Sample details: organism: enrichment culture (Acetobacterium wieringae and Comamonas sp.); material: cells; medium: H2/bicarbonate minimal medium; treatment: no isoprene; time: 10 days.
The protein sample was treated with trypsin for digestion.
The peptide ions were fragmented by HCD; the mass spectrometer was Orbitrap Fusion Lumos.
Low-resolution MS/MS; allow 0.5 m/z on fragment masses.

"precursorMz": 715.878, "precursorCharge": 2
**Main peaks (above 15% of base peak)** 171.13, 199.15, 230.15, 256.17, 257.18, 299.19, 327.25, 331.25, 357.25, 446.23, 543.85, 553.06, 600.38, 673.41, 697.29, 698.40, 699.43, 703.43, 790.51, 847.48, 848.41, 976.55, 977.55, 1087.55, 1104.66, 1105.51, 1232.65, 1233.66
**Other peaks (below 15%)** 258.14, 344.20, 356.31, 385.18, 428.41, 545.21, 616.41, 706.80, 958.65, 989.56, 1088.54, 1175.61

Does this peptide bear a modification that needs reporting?
No modification to report.

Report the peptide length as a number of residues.
Number of residues: 15.

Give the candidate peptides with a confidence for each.
VVGAQEGSSAVDAIK
Match confidence: very strong, 99%

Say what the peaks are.
171.13	a2
199.15	b2
256.17	b3
299.19	a4
327.25	b4
331.25	y3
446.23	y4
543.85	y11-H2O++
553.06	y11++
616.41	y6
703.43	y7
706.80	precursor-H2O++
790.51	y8
847.48	y9
848.41	y9 isotope
976.55	y10
977.55	y10 isotope
1087.55	y11-NH3
1088.54	y11-NH3 isotope
1104.66	y11
1105.51	y11 isotope
1175.61	y12
1232.65	y13
1233.66	y13 isotope

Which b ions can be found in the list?
b2, b3 and b4.

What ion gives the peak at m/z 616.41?
What appears at m/z 616.41 is y6, namely the last 6 residues (AVDAIK), charge 1+.

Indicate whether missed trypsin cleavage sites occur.
Missed cleavages: none.